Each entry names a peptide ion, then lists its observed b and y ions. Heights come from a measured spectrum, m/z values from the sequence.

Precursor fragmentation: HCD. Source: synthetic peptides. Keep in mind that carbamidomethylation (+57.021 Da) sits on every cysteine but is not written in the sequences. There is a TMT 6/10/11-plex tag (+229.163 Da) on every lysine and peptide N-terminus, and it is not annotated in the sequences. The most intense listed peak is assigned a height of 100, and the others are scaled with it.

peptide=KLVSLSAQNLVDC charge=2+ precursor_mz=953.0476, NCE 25
x=806.514 y=100 (b11^2+)
x=756.979 y=75 (b10^2+)
x=864.027 y=71 (b12^2+)
x=700.437 y=22 (b9^2+)
x=799.581 y=8 (b3)
x=294.075 y=7 (y2)
x=393.144 y=5 (y3)
x=643.416 y=5 (b8^2+)
x=179.048 y=4 (y1)
x=587.428 y=4 (b1)
x=1285.824 y=4 (b8)
x=506.228 y=3 (y4)
x=620.271 y=3 (y5)
x=886.613 y=3 (b4)
x=999.697 y=3 (b5)
x=1106.515 y=3 (y10)
x=1157.766 y=3 (b7)
x=748.329 y=2 (y6)
x=819.367 y=2 (y7)
x=906.399 y=2 (y8)
x=1086.729 y=2 (b6)
x=543.868 y=1 (b6^2+)
x=579.387 y=1 (b7^2+)
x=1019.483 y=1 (y9)

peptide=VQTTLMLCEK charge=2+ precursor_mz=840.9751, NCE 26
x=329.239 y=100 (b1)
x=1352.712 y=100 (y9)
x=376.276 y=50 (y1)
x=778.433 y=50 (y4)
x=903.517 y=50 (b6)

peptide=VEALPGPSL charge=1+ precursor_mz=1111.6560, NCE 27
x=642.402 y=100 (b4)
x=529.318 y=21 (b3)
x=470.261 y=20 (y5)
x=458.281 y=7 (b2)
x=796.477 y=7 (b6)
x=583.345 y=4 (y6)
x=329.239 y=3 (b1)
x=739.455 y=3 (b5)
x=316.187 y=2 (y3)
x=980.561 y=2 (b8)

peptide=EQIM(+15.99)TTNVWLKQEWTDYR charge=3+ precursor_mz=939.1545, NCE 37
x=338.182 y=100 (y2)
x=487.271 y=22 (b2)
x=359.213 y=17 (b1)
x=600.355 y=16 (b3)
x=175.119 y=15 (y1)
x=984.512 y=10 (y13^2+)
x=740.336 y=8 (y5)
x=827.433 y=6 (y10^2+)
x=997.437 y=5 (y7)
x=1354.695 y=5 (y8)
x=869.379 y=4 (y6)
x=1063.529 y=4 (b7)
x=1467.779 y=4 (y9)
x=453.209 y=3 (y3)
x=554.257 y=3 (y4)
x=677.851 y=3 (y8^2+)
x=734.393 y=3 (y9^2+)
x=747.391 y=3 (b4)
x=933.989 y=3 (y12^2+)
x=1035.036 y=3 (y14^2+)
x=1653.859 y=3 (y10)
x=876.967 y=2 (y11^2+)
x=910.013 y=2 (b11^2+)
x=1131.603 y=2 (b14^2+)
x=1162.598 y=2 (b8)
x=1239.641 y=2 (b16^2+)
x=848.439 y=1 (b5)
x=1038.564 y=1 (b13^2+)